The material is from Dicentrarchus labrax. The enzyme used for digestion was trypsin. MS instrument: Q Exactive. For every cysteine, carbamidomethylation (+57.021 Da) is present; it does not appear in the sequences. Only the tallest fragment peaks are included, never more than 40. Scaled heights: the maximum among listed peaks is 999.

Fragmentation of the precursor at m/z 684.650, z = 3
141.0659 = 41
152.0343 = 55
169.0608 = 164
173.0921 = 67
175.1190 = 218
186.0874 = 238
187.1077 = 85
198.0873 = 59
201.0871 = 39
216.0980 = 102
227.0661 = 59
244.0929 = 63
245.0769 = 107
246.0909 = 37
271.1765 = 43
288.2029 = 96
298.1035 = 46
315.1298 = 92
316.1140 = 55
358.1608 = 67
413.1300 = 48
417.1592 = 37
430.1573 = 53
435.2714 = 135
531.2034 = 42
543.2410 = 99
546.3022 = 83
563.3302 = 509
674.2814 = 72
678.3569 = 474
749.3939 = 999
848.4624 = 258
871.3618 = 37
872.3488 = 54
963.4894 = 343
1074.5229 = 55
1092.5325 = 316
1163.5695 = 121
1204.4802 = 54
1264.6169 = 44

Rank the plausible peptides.
GQEDLMNTAEDVADQFLR (confident)

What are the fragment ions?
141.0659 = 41 [?]
152.0343 = 55 [?]
169.0608 = 164 [b(2)-17]
173.0921 = 67 [internal-TA]
175.1190 = 218 [y(1)]
186.0874 = 238 [b(2)]
187.1077 = 85 [?]
198.0873 = 59 [internal-NT-18]
201.0871 = 39 [internal-AE]
216.0980 = 102 [internal-NT]
227.0661 = 59 [internal-ED-18]
244.0929 = 63 [internal-DQ]
245.0769 = 107 [internal-ED]
246.0909 = 37 [internal-MN]
271.1765 = 43 [y(2)-17]
288.2029 = 96 [y(2)]
298.1035 = 46 [b(3)-17]
315.1298 = 92 [b(3)]
316.1140 = 55 [internal-AED]
358.1608 = 67 [internal-EDL]
413.1300 = 48 [b(4)-17]
417.1592 = 37 [internal-TAED]
430.1573 = 53 [b(4)]
435.2714 = 135 [y(3)]
531.2034 = 42 [?]
543.2410 = 99 [b(5)]
546.3022 = 83 [y(4)-17]
563.3302 = 509 [y(4)]
674.2814 = 72 [b(6)]
678.3569 = 474 [y(5)]
749.3939 = 999 [y(6)]
848.4624 = 258 [y(7)]
871.3618 = 37 [b(8)-18]
872.3488 = 54 [b(8)-17]
963.4894 = 343 [y(8)]
1074.5229 = 55 [y(9)-18]
1092.5325 = 316 [y(9)]
1163.5695 = 121 [y(10)]
1204.4802 = 54 [b(11)]
1264.6169 = 44 [y(11)]

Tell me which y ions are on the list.
y1, y2, y3, y4, y5, y6, y7, y8, y9, y10 and y11.

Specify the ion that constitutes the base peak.
The peak at m/z 749.3939 is assigned to y(6), which represents the last 6 residues (ADQFLR), charge 1+.